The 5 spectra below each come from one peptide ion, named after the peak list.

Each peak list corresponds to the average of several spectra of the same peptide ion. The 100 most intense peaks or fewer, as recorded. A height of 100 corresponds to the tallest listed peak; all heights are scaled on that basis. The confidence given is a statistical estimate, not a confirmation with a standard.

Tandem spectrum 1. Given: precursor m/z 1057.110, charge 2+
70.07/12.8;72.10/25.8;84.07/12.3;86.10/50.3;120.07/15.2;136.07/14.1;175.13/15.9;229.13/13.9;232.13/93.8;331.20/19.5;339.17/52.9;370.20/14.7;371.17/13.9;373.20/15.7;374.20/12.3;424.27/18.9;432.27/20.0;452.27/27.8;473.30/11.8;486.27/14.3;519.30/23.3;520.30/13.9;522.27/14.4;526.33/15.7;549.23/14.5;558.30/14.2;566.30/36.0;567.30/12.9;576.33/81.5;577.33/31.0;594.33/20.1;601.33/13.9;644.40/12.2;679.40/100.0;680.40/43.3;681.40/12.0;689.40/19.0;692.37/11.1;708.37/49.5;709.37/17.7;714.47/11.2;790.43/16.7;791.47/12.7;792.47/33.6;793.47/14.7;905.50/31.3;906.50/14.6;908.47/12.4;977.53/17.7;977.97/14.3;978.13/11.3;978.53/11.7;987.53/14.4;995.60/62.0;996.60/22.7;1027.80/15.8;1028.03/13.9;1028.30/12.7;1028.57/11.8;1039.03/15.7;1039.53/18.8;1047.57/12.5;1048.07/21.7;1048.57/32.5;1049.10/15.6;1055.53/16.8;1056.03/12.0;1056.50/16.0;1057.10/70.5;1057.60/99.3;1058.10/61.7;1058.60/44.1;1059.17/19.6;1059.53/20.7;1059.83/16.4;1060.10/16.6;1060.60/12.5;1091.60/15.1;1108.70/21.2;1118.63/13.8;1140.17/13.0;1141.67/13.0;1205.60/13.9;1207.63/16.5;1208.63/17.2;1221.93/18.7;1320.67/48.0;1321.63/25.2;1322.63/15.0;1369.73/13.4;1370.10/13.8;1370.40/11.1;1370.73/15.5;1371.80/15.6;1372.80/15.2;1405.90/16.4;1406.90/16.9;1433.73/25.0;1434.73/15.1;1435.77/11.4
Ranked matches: {"Q(pyro)IIQQNPSLLPALLQQIGR": "99%"}
Share of listed intensity explained: 29%; Backbone bonds with an ion: 10 of 18; Protein match: UV excision repair protein RAD23 homolog B (Rad23b, Q4KMA2); Taxon: Rattus norvegicus
Annotated peaks:
- y2, 232.13
- b5-H2O, 576.33
- y9, 995.60
- imm(L/I), 86.10
- b6, 708.37
- a5, 566.30
- parent-H2O++, 1048.57
- b5-H2O iso1, 577.33
- y9 iso1, 996.60
- y10, 1108.70
- b5, 594.33
- y11, 1221.93
- b6 iso1, 709.37
- y13 iso1, 1406.90
- y13, 1405.90
- y1, 175.13
- b9-H2O, 987.53
- y5, 601.33
- b10, 1118.63
- imm(P), 70.07
- a1, 84.07
- y4, 473.30
- y6, 714.47

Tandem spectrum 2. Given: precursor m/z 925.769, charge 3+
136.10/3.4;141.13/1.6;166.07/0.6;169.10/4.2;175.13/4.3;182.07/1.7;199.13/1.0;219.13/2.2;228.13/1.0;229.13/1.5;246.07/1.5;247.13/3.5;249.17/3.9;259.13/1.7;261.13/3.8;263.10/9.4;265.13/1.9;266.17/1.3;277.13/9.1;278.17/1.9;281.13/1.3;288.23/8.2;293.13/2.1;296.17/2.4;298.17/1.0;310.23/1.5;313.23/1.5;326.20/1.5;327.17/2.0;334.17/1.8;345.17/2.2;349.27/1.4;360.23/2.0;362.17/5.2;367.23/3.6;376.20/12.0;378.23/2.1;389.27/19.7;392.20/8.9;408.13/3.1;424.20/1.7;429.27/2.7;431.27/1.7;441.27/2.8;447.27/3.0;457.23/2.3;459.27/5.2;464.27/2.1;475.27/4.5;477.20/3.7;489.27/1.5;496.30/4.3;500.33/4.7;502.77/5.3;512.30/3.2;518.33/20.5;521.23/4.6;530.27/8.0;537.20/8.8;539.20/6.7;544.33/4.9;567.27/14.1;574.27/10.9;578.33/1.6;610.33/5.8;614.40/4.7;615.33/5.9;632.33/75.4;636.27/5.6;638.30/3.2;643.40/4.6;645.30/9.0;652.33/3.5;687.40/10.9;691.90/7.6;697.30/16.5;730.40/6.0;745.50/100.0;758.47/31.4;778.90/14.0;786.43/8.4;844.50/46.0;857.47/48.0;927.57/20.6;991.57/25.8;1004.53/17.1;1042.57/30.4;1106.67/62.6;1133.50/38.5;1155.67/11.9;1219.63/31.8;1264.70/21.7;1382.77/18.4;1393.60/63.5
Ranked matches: {"APPTYDIVM(ox)EMEYLDM(ox)VLNETLR": "99%"}
Share of listed intensity explained: 73%; Backbone bonds with an ion: 20 of 22; Protein match: Cytochrome P450 3A2 (Cyp3a2, P05183); Taxon: Rattus norvegicus
Annotated peaks:
- y6, 745.50
- y5, 632.33
- b12, 1393.60
- y9, 1106.67
- b8, 857.47
- y7, 844.50
- b10, 1133.50
- y10, 1219.63
- b7, 758.47
- y8, 991.57
- b11, 1264.70
- y4, 518.33
- y3, 389.27
- y11, 1382.77
- b9, 1004.53
- b12++, 697.30
- b10++, 567.27
- b13++, 778.90
- b6, 645.30
- y2, 288.23
- b5, 530.27
- y11++, 691.90
- a7, 730.40
- y5-NH3, 615.33
- y10++, 610.33
- y5-H2O, 614.40
- y4-H2O, 500.33
- y8++, 496.30
- y1, 175.13
- b2, 169.10
- b4, 367.23
- imm(Y), 136.10
- b5-H2O, 512.30

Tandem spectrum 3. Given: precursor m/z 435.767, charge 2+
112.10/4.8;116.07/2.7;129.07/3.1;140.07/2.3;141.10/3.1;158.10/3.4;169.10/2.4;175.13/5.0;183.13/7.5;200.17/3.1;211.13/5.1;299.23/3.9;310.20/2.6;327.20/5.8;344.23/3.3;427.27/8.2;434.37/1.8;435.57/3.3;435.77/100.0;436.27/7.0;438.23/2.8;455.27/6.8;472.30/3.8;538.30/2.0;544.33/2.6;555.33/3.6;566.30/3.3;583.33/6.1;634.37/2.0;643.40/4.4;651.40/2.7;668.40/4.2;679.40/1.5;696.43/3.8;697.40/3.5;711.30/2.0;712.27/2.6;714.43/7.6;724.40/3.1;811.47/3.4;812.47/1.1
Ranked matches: {"RAVQQLR": "99%"}
Share of listed intensity explained: 24%; Backbone bonds with an ion: 6 of 6
Annotated peaks:
- y6, 714.43
- b4, 455.27
- b5, 583.33
- b3, 327.20
- b2-NH3, 211.13
- y1, 175.13
- y5, 643.40
- a3, 299.23
- b6, 696.43
- a2, 200.17
- a1, 129.07
- b3-NH3, 310.20
- y4, 544.33
- b6-NH3, 679.40

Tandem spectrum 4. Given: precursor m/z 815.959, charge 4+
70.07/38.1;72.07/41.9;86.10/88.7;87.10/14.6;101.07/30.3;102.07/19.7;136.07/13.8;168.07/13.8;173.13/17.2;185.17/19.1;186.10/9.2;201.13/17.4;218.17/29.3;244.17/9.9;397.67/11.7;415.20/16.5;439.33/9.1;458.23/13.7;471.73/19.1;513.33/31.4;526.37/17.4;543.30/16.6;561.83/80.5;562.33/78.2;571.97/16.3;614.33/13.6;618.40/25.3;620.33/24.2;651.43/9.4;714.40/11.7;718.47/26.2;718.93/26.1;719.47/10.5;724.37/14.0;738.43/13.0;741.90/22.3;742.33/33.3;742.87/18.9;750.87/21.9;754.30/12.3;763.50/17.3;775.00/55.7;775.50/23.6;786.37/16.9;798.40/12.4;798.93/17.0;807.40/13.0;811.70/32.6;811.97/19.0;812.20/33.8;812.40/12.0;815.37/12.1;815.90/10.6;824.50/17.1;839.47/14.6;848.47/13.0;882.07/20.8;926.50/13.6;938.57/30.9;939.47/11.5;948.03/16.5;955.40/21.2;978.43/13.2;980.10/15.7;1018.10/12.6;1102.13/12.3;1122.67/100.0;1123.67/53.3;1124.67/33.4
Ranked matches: {"QEDKLQSLVESQDLVISLLPYVLHPVVAK": "99%"}
Share of listed intensity explained: 54%; Backbone bonds with an ion: 14 of 28; Protein match: Alpha-aminoadipic semialdehyde synthase, mitochondrial (Aass, A2VCW9); Taxon: Rattus norvegicus
Annotated peaks:
- y10, 1122.67
- imm(L/I), 86.10
- y10++, 561.83
- y14++, 775.00
- y10 iso1, 1123.67
- imm(V), 72.07
- imm(P), 70.07
- b6, 742.33
- y5, 513.33
- y17++, 938.57
- a1, 101.07
- y2, 218.17
- y13++, 718.47
- y11++, 618.40
- b13++, 750.87
- b8++, 471.73
- y2-NH3, 201.13
- y7, 763.50
- y15++, 824.50
- b7++, 415.20
- b17-H2O++, 948.03
- b6-H2O, 724.37
- imm(Y), 136.07
- b5, 614.33
- b14++, 807.40
- b14-H2O++, 798.40
- b7-NH3, 812.40
- a6, 714.40

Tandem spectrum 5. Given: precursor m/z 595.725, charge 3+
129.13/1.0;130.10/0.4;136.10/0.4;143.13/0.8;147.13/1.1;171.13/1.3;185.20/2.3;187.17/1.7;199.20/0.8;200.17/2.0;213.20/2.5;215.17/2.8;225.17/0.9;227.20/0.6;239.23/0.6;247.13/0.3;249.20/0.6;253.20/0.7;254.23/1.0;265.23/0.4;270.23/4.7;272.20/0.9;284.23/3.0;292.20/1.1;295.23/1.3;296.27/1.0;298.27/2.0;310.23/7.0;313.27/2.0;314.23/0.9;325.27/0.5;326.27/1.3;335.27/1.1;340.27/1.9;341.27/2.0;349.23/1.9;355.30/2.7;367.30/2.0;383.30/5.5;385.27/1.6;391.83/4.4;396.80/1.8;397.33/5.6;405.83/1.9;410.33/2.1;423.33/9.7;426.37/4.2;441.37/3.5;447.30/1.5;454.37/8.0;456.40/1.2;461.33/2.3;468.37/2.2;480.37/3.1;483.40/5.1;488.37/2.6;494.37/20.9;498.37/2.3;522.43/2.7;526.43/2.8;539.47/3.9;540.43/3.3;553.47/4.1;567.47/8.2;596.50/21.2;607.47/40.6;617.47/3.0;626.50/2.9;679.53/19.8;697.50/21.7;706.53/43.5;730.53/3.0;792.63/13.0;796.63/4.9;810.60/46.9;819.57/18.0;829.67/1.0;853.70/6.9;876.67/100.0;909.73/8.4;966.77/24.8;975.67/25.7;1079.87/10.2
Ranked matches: {"AKLLGLTLVGLVLALYK": "99%"}
Share of listed intensity explained: 72%; Backbone bonds with an ion: 12 of 16; Protein match: Serum paraoxonase/arylesterase 1 (Pon1, P55159); Taxon: Rattus norvegicus
Annotated peaks:
- y8, 876.67
- b8, 810.60
- y6, 706.53
- y5, 607.47
- y9, 975.67
- b10, 966.77
- b7, 697.50
- y4, 494.37
- b7-H2O, 679.53
- y7, 819.57
- b8-H2O, 792.63
- b11, 1079.87
- y3, 423.33
- b9, 909.73
- y2, 310.23
- b5, 483.40
- b4, 426.37
- y9++, 488.37
- y7++, 410.33
- b2, 200.17

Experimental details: Species: Rattus norvegicus. Fragmentation mode: CID. Fragment masses are of low resolution, good to about 0.5 m/z.